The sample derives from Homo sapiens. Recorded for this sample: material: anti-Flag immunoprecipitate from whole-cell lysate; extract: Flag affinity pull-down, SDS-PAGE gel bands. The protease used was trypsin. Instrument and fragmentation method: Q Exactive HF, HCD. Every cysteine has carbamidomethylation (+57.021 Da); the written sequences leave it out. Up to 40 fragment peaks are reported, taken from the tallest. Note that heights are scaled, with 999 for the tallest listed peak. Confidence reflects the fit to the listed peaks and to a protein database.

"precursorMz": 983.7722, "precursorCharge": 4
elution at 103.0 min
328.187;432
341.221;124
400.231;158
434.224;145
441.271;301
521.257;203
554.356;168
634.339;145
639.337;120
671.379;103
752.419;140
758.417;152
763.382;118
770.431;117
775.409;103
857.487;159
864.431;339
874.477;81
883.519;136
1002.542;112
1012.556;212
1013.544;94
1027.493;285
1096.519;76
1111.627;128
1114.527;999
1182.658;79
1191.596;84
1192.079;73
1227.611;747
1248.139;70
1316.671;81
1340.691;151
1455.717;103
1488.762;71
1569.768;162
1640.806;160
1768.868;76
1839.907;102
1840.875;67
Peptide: HEGLPGLAVQWGAIGDVGILVETMSTNDTIVSGTLPQR [weak, 60%]
Precursor neutral mass: 3931.060 Da
Ion assignments:
328.187;432 n/a
341.221;124 int GLAV
400.231;158 y(3)
434.224;145 n/a
441.271;301 n/a
521.257;203 n/a
554.356;168 n/a
634.339;145 n/a
639.337;120 n/a
671.379;103 y(6)
752.419;140 n/a
758.417;152 y(7)
763.382;118 n/a
770.431;117 n/a
775.409;103 b(8)
857.487;159 y(8)
864.431;339 n/a
874.477;81 b(9)
883.519;136 n/a
1002.542;112 b(10)
1012.556;212 n/a
1013.544;94 n/a
1027.493;285 n/a
1096.519;76 n/a
1111.627;128 n/a
1114.527;999 n/a
1182.658;79 n/a
1191.596;84 n/a
1192.079;73 n/a
1227.611;747 n/a
1248.139;70 n/a
1316.671;81 b(13)
1340.691;151 n/a
1455.717;103 n/a
1488.762;71 y(14)
1569.768;162 n/a
1640.806;160 n/a
1768.868;76 n/a
1839.907;102 n/a
1840.875;67 n/a